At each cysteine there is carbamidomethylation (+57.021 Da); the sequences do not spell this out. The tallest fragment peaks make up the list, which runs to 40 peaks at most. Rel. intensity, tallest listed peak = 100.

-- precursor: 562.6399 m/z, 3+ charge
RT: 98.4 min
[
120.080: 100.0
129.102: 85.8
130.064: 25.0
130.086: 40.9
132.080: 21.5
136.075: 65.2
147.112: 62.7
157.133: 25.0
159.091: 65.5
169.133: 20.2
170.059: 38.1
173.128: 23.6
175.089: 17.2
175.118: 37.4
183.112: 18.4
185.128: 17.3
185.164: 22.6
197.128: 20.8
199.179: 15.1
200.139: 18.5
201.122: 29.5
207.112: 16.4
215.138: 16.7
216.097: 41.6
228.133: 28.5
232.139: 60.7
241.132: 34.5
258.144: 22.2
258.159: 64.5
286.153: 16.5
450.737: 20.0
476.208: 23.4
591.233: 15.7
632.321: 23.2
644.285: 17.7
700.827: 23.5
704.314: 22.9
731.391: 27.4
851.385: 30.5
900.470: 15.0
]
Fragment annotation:
147.11	y1
632.32	y5
731.39	y6
216.10	b2
129.10	y1-H2O
130.09	y1-NH3
258.14	y2-NH3
Putative peptide: TNIQVALSQVEEVQK [90%]
PTMs: none
Theoretical neutral mass: 1684.8996 Da
Mass error: -1.0 ppm
Matched intensity: 24%

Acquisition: Organism: Sparus aurata. Experimental condition: material: skin mucus; treatment: hypoxia. enzyme=trypsin. MS used: Q Exactive.